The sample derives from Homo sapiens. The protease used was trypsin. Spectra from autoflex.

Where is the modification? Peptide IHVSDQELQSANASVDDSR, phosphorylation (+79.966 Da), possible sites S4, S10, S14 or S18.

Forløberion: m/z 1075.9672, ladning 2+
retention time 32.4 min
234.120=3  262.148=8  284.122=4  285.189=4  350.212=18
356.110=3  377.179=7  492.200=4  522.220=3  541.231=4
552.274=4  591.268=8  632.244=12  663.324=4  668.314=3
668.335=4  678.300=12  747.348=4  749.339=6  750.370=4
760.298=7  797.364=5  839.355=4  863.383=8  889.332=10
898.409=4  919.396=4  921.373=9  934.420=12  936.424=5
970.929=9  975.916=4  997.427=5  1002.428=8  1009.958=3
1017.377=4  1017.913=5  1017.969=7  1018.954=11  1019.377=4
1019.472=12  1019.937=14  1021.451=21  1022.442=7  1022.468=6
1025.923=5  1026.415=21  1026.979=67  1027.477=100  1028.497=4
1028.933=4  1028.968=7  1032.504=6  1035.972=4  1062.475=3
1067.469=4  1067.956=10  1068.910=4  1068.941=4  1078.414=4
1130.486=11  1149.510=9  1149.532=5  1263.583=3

The site is S4, that is, IHVS(ph)DQELQSANASVDDSR. On the basis of b5 at 632.244, y10 at 1021.451 and b9 at 1130.486, the site that fits is S4, not S10. It is S4, and not S14, that fits b5 at 632.244, y6 at 678.300 and y10 at 1021.451. What is seen for b5 at 632.244, y6 at 678.300 and y10 at 1021.451 fits S4 and does not fit S18.

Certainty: 99%
Annotation: prec-H3PO4++ 13C = 1027.477 | prec-H3PO4++ = 1026.979 | y10 = 1021.451 | b3 = 350.212 | y6 = 678.300 | b5 = 632.244 | y9 = 934.420 | b9 = 1130.486 | b7 = 889.332 | y11 = 1149.510 | b8 = 1002.428 | y5 = 591.268 | y2 = 262.148 | y8 = 863.383 | b6 = 760.298 | y3 = 377.179 | y7 = 749.339 | b9-H3PO4 = 1032.504 | y4 = 492.200 | prec-NH3++ = 1067.469